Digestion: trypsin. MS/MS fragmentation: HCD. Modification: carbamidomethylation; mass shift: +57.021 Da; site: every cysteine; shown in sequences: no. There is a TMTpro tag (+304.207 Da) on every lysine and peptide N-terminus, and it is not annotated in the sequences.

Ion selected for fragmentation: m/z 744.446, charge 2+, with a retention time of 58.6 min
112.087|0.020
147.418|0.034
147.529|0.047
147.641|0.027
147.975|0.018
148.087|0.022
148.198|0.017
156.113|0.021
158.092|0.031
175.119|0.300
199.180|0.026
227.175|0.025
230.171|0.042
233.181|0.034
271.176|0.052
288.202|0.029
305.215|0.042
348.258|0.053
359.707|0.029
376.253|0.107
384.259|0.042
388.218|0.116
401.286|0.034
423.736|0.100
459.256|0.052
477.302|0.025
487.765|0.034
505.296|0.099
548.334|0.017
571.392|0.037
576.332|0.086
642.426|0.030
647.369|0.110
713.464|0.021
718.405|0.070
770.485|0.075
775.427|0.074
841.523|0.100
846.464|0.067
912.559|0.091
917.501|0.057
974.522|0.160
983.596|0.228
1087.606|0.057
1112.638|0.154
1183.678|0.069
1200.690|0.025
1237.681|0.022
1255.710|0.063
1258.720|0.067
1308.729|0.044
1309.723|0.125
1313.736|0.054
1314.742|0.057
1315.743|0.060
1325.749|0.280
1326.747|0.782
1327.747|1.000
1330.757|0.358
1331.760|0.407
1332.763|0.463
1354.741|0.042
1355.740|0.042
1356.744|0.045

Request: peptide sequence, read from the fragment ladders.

The precursor appears at m/z 744.446 with charge 2+; its neutral mass is 1486.877 Da.

y ladder from the C-terminus, baseline water + proton = 19.018:
y1 175.119: +156.101 = R
y2 288.202: +113.083 = L/I
y3 401.286: +113.084 = L/I
y5 571.392: +170.106 = tentatively A + V, or G + L/I, order unknown
y6 642.426: +71.034 = A
y7 713.464: +71.038 = A
y8 770.485: +57.021 = G
y9 841.523: +71.038 = A
y10 912.559: +71.036 = A
y11 983.596: +71.037 = A
y12 1112.638: +129.042 = E
Subtracting the last y ion from MH+: 375.25 = A with the terminal +304.21

b ladder as read from the N-terminus, with a proton (1.007) as the base:
b1 376.253: +375.246 = A with the terminal +304.21
b2 505.296: +129.043 = E
b3 576.332: +71.036 = A
b4 647.369: +71.037 = A
b5 718.405: +71.036 = A
b6 775.427: +57.022 = G
b7 846.464: +71.037 = A
b8 917.501: +71.037 = A
b9 974.522: +57.021 = G
b10 1087.606: +113.084 = L/I
b11 1200.690: +113.084 = L/I
The last b ion falls 269.18 short of MH+ minus water, which corresponds to tentatively L/I + R, order unknown

The peptide assignment is AEAAAGAAGILLR, for which the calculated mass is 1486.879 Da. Caveat: nothing in these steps tells L from I.

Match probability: 99%
Peak labels: 112.087 (Imm-R-NH3) | 158.092 (y(1)-NH3) | 175.119 (y(1)) | 271.176 (y(2)-NH3) | 288.202 (y(2)) | 305.215 (intact tag) | 348.258 (a(1)) | 376.253 (b(1)) | 384.259 (y(3)-NH3) | 401.286 (y(3)) | 477.302 (a(2)) | 505.296 (b(2)) | 548.334 (a(3)) | 571.392 (y(5)) | 576.332 (b(3)) | 642.426 (y(6)) | 647.369 (b(4)) | 713.464 (y(7)) | 718.405 (b(5)) | 770.485 (y(8)) | 775.427 (b(6)) | 841.523 (y(9)) | 846.464 (b(7)) | 912.559 (y(10)) | 917.501 (b(8)) | 974.522 (b(9)) | 983.596 (y(11)) | 1087.606 (b(10)) | 1112.638 (y(12)) | 1200.690 (b(11))